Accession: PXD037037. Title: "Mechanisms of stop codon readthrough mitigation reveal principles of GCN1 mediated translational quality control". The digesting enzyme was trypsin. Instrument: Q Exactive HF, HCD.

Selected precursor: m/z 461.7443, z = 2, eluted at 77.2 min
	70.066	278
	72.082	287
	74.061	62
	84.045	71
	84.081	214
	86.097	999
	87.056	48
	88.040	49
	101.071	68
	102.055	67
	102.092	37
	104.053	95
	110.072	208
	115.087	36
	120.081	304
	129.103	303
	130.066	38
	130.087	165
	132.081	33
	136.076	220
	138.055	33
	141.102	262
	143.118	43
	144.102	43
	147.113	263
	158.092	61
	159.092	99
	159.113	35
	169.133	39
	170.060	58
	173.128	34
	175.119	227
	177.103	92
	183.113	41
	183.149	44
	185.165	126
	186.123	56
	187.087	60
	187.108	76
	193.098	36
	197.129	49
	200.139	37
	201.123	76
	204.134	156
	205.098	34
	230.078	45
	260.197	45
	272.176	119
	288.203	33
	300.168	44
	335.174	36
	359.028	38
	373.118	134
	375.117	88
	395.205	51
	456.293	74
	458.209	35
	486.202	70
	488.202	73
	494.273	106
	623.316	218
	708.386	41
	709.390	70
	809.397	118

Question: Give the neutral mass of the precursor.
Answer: Taking the proton mass 1.00728 off the m/z and then multiplying by 2 gives 921.474 Da.

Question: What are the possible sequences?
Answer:
- IWEVGYR 95%

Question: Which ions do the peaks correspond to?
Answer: y1+ 175.119 | y3+ 395.205 | y4+ 494.273 | y5+ 623.316 | y6+ 809.397 | b2+ 300.168 | y1-NH3+ 158.092 | a2+ 272.176 | Imm-V 72.082 | Imm-E-H2O 84.045 | Imm-L/I 86.097 | Imm-E 102.055 | Imm-Y 136.076 | Imm-W 159.092

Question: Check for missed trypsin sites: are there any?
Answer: None were missed.